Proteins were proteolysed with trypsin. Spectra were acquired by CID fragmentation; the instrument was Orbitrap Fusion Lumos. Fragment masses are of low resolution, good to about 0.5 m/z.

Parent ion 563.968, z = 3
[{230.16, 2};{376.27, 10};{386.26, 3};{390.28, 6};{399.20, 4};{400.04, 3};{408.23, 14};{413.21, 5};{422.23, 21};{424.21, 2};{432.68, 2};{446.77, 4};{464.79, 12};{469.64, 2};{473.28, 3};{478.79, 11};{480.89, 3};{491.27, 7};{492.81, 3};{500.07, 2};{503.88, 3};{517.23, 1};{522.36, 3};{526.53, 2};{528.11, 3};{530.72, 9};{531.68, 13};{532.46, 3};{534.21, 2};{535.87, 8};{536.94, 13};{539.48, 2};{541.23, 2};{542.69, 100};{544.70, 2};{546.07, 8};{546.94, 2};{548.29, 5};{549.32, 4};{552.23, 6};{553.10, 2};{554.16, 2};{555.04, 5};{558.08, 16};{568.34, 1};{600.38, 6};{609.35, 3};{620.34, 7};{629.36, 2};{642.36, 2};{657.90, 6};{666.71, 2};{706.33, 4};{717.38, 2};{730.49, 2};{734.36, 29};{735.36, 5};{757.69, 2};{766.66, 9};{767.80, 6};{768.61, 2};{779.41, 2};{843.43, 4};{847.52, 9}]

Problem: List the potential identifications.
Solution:
1. [TMT6plex]-EVM[Oxidation]THINEDK[TMT6plex]	99%

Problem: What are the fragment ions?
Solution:
mz,ion
376.27,y1
491.27,y2
620.34,y3
734.36,y4
847.52,y5
492.81,y6 2+
706.33,b4
843.43,b5
422.23,b5 2+
478.79,b6 2+
535.87,b7 2+
600.38,b8 2+
473.28,y2-H2O
558.08,prec-H2O 3+
735.36,y4 M+1